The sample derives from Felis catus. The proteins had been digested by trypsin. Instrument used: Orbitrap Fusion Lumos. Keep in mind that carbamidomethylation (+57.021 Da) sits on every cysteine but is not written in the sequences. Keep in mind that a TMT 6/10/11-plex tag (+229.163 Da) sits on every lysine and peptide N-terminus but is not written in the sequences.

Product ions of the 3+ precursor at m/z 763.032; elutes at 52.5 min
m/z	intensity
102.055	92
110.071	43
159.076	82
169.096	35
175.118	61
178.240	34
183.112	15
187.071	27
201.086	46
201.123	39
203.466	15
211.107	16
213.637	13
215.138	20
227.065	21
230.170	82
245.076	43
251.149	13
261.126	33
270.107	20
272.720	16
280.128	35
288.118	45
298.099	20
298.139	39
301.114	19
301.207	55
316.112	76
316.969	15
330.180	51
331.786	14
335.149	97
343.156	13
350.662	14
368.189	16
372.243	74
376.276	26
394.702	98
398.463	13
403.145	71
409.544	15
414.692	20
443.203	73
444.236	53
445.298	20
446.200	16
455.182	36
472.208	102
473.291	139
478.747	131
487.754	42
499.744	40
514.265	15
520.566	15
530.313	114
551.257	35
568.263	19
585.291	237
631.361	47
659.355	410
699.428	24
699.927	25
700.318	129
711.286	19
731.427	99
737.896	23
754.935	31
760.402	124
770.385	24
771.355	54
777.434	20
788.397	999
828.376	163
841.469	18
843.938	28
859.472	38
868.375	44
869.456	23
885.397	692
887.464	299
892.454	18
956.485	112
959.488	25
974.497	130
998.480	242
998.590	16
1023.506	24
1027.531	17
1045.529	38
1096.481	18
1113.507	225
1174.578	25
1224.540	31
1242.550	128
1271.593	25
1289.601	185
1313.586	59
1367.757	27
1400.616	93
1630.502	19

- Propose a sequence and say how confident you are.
  AATGEEVSAEDLGGADLHCR, 99%

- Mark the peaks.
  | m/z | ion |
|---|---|
| 102.055 | immonium E |
| 110.071 | immonium H |
| 159.076 | int TG |
| 175.118 | y1+ |
| 187.071 | int GE |
| 201.086 | int AE |
| 227.065 | int ED-H2O |
| 230.170 | intact tag |
| 245.076 | int ED |
| 251.149 | int LH |
| 270.107 | int TGE-H2O |
| 288.118 | int TGE |
| 301.114 | int GGAD |
| 301.207 | b1+ |
| 316.112 | int GEE |
| 335.149 | y2+ |
| 350.662 | y5++ |
| 372.243 | b2+ |
| 403.145 | int SAED |
| 414.692 | y7++ |
| 443.203 | y8++ |
| 445.298 | a3+ |
| 455.182 | y3-NH3+ |
| 472.208 | y3+ |
| 473.291 | b3+ |
| 499.744 | y9++ |
| 530.313 | b4+ |
| 568.263 | y4-NH3+ |
| 585.291 | y4+ |
| 631.361 | a5+ |
| 659.355 | b5+ |
| 700.318 | y5+ |
| 760.402 | a6+ |
| 770.385 | b6-H2O+ |
| 771.355 | y6+ |
| 788.397 | b6+ |
| 828.376 | y7+ |
| 859.472 | a7+ |
| 868.375 | y8-NH3+ |
| 869.456 | b7-H2O+ |
| 885.397 | y8+ |
| 887.464 | b7+ |
| 956.485 | b8-H2O+ |
| 974.497 | b8+ |
| 998.480 | y9+ |
| 1027.531 | b9-H2O+ |
| 1045.529 | b9+ |
| 1096.481 | y10-NH3+ |
| 1113.507 | y10+ |
| 1174.578 | b10+ |
| 1224.540 | y11-H2O+ |
| 1242.550 | y11+ |
| 1271.593 | b11-H2O+ |
| 1289.601 | b11+ |
| 1313.586 | y12+ |
| 1400.616 | y13+ |

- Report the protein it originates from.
  methylcrotonoyl-CoA carboxylase (MCCC2, A0ABI8ABF5), residues 291 to 310.

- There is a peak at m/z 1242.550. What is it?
  That peak, m/z 1242.550, is y11+: the last 11 residues (EDLGGADLHCR), charge 1+.

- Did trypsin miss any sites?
  No, none.